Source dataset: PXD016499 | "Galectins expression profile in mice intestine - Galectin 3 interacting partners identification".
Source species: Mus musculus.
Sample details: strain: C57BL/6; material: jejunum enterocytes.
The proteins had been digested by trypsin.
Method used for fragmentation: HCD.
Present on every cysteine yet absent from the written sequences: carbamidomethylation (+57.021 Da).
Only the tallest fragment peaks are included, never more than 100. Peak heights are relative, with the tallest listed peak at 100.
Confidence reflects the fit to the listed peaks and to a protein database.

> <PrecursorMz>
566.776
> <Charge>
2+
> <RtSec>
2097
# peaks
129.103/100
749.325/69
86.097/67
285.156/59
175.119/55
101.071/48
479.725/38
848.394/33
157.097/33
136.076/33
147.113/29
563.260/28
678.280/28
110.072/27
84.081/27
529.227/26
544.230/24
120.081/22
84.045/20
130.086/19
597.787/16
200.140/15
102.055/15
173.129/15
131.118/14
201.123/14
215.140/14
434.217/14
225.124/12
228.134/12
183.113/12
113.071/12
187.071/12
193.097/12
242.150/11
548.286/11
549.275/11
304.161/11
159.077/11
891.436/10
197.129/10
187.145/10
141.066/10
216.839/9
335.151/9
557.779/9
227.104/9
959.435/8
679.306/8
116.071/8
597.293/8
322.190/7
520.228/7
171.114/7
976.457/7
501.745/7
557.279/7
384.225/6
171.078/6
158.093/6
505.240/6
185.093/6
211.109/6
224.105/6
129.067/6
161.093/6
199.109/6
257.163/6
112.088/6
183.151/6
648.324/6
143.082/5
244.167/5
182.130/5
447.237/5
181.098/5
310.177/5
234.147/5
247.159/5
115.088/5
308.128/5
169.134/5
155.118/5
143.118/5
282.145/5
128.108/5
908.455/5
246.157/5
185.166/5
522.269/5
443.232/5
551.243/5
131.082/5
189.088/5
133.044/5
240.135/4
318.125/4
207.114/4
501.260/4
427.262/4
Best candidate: GVQVADEVCR
How sure: confident, 99%
Modified residues: only the fixed ones
Theoretical neutral mass: 1131.5343 Da
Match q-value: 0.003
Cleavage: one end was not made by the enzyme
Residues whose order the peaks leave open: G1-V2, A5-D6
Fragment matches: 129.103 -> a2, 749.325 -> y6, 285.156 -> b3, 175.119 -> y1, 101.071 -> Q immonium, 479.725 -> y8-H2O^2, 848.394 -> y7, 157.097 -> b2, 563.260 -> y4, 84.045 -> E-H2O immonium, 102.055 -> E immonium, 434.217 -> y3, 335.151 -> y2, 959.435 -> y8-NH3, 976.457 -> y8, 384.225 -> b4, 158.093 -> y1-NH3, 257.163 -> a3, 112.088 -> R-NH3 immonium, 133.044 -> C(cam) immonium, 318.125 -> y2-NH3